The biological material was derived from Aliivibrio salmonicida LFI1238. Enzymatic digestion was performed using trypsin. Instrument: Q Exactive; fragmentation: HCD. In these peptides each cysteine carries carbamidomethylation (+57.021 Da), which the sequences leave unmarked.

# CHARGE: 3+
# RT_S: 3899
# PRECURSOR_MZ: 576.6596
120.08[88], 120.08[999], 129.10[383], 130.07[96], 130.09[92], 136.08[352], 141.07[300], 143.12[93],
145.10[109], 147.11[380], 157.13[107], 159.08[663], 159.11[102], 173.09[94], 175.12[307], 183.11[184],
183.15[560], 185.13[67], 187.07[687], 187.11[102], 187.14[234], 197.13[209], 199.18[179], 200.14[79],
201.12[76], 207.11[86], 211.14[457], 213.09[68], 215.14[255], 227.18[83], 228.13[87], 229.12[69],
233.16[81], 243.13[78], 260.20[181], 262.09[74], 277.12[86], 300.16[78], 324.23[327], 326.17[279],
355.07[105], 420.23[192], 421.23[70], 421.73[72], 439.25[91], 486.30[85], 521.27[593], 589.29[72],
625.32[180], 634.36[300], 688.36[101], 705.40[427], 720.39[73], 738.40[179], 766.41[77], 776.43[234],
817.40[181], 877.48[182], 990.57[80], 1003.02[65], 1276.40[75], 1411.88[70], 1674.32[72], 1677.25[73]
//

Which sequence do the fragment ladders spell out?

The precursor sits at m/z 576.6596 with charge 3+, so the neutral mass is 1726.957 Da.

From a start of water plus a proton (19.018), the y ions read from the C-terminal end:
y1 147.11: +128.09 = K
y2 260.20: +113.09 = L/I
y3 420.23: +160.03 = C(+57.02)
y4 521.27: +101.04 = T
y5 634.36: +113.09 = L/I
y6 705.40: +71.04 = A
y7 776.43: +71.03 = A
y8 877.48: +101.05 = T
y9 990.57: +113.09 = L/I
Step from the last y ion to MH+: 737.39 = an unassigned stretch

b ions read from the N-terminal end; the starting point is a proton (1.007):
b? 187.07: +186.06 = a gap (could be W, or A + D, or E + G, in either order)
b? 300.16: +113.09 = L/I
b? 625.32: +325.16 = an unassigned stretch
b? 738.40: +113.08 = L/I

What the steps support is (186.06 Da)L(325.16 Da)LLTAALTCLK; they leave the rest open. I and L are not distinguished.

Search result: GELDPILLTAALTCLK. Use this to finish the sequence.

GE accounts for the 186.06 gap (calc. 186.064).
DPI accounts for the 325.16 gap (calc. 325.164).
Calculated mass 1726.954 Da; observed 1726.957 Da.

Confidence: 0.99
Fragment matches:
147.11: y1
260.20: y2
420.23: y3
521.27: y4
634.36: y5
705.40: y6
776.43: y7
877.48: y8
990.57: y9
187.07: b2
300.16: b3
625.32: b6
738.40: b7
129.10: y1-H2O
130.09: y1-NH3
688.36: y6-NH3
720.39: b7-H2O
159.08: a2
324.23: internal PIL
326.17: internal LDP
439.25: internal LDPI